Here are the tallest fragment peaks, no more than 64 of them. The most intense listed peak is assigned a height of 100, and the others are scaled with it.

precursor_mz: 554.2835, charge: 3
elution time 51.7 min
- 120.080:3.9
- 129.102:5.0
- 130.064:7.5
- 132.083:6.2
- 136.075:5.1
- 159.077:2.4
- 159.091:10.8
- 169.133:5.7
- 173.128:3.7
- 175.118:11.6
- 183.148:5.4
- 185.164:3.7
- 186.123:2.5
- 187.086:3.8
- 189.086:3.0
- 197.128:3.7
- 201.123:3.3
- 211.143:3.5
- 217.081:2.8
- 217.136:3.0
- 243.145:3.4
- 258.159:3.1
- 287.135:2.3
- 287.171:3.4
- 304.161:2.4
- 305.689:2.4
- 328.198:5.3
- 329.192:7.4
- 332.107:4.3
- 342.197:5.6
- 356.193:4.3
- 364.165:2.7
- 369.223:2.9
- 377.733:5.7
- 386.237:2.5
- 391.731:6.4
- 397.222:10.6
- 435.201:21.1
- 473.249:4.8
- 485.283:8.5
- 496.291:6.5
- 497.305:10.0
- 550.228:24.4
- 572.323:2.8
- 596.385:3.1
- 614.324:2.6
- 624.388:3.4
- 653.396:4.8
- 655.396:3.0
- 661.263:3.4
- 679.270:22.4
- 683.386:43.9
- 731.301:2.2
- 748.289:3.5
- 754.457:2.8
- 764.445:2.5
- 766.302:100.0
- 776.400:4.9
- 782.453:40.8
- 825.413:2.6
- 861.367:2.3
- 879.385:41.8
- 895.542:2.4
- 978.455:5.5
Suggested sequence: TGKPIWVISEDMER, probability 99%
Modifications: none
Chemical formula: C73H117N19O23S
Monoisotopic mass: 1659.8290 Da
Intensity explained: 77%
Order not fixed by the main ion series: T1-G2, P4-I5
Ion assignments: 159.08: b2, 159.09: imm(W), 173.13: internal IS-CO, 175.12: y1, 183.15: internal PI-CO, 186.12: internal GK, 189.09: internal SE-CO, 201.12: internal IS, 211.14: internal PI, 217.08: internal SE, 287.14: y2-NH3, 287.17: b3, 304.16: y2, 332.11: internal SED, 342.20: b6^2+, 391.73: b7^2+, 397.22: internal PIW, 435.20: y3, 496.29: internal PIWV, 497.31: b5, 550.23: y4, 655.40: a6, 661.26: y5-H2O, 679.27: y5, 683.39: b6, 748.29: y6-H2O, 754.46: a7, 764.45: b7-H2O, 766.30: y6, 782.45: b7, 861.37: y7-H2O, 879.39: y7, 895.54: b8, 978.46: y8

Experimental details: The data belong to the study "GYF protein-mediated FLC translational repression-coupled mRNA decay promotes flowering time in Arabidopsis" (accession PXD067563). Sampled organism(s): Arabidopsis thaliana. Experimental condition: material: seedlings; time: 1 week old; genotype: wild type; treatment: GFP-Trap pull-down; extract: GFP-Trap immunoprecipitate, on-bead digest. Protein cleavage by trypsin. MS/MS on Orbitrap Eclipse, fragmentation by HCD.